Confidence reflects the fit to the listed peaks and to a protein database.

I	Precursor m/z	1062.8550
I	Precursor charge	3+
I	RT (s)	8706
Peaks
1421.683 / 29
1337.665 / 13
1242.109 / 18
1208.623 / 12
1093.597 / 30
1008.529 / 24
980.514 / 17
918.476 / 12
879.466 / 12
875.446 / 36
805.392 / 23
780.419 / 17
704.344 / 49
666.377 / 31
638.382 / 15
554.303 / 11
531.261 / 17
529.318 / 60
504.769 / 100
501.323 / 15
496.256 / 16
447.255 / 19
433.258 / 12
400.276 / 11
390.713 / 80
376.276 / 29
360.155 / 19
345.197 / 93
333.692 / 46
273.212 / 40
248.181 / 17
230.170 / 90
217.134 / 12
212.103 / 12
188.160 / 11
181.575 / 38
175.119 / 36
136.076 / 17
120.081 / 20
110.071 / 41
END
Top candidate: (tmt)-DPFDTLATMTDQQREDITSSAQFALR [0.90]
Formula: C133[13C]4H217N36[15N]O48S
Theoretical neutral mass: 3185.5502 Da
Explained intensity: 42%
From protein: Zinc finger RNA-binding protein (Zfr, O88532)
Location: 994-1019
Organism: Mus musculus
Residues the ladder does not order: P2-D4, A7-D11, Q12-R14, S19-L25
Peak labels: 120.081: immonium F | 175.119: y1 | 230.170: whole tag | 345.197: b1 | 360.155: PFD internal | 704.344: b4 | 805.392: b5 | 875.446: y15++ | 879.466: y8 | 918.476: b6 | 980.514: y9 | 1093.597: y10 | 1208.623: y11 | 1242.109: y22++ | 1337.665: y12 | 1421.683: y25++

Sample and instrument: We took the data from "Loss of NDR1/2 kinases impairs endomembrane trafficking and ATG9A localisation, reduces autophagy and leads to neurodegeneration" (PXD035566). Biological source: Mus musculus. The digesting enzyme was trypsin. Acquisition: HCD on Orbitrap Eclipse.